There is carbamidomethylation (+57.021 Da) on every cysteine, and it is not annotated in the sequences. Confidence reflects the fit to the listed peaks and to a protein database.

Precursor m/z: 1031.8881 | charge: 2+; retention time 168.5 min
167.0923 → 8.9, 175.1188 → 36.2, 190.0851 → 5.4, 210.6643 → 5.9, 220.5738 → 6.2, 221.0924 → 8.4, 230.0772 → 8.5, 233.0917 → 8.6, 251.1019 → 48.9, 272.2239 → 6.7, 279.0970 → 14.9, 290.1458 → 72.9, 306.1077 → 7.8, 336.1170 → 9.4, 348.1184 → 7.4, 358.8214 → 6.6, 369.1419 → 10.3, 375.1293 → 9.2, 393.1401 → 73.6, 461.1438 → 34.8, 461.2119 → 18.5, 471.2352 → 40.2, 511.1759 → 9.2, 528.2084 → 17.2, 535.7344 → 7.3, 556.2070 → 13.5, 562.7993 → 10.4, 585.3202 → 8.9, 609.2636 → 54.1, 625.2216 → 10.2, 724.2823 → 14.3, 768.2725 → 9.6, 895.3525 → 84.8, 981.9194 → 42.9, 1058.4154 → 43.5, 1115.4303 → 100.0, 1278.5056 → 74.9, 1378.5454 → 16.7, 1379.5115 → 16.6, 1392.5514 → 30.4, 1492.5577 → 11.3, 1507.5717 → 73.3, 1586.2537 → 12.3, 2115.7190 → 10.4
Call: DYGGYN[+0.9840]NYGYGNDGFDDR
Estimated confidence: 95%
Mods: deamidation on N6
Mass error: +0.2 ppm
Explained intensity: 70%
Cleavages seen: 13 of 17
Organism: Homo sapiens
Order not shown by the fragments: D1-Y2, G11-N12, G14-D16
Annotated peaks:
y1	175.1188
int. YG	221.0924
int. N[+0.9840]N	230.0772
a2	251.1019
b2	279.0970
y2	290.1458
b3	336.1170
b4-H2O	375.1293
b4	393.1401
a5	528.2084
b5	556.2070
y5	609.2636
y6	724.2823
y8	895.3525
y9	1058.4154
y10	1115.4303
y11	1278.5056
y12	1392.5514
y13	1507.5717

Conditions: The sample under study is from Homo sapiens. Recorded for this sample: strain: U2OS; material: whole cell lysate; method: SILAC (light vs heavy arginine), Q Exactive Top10 DDA. The spectra were recorded with HCD fragmentation.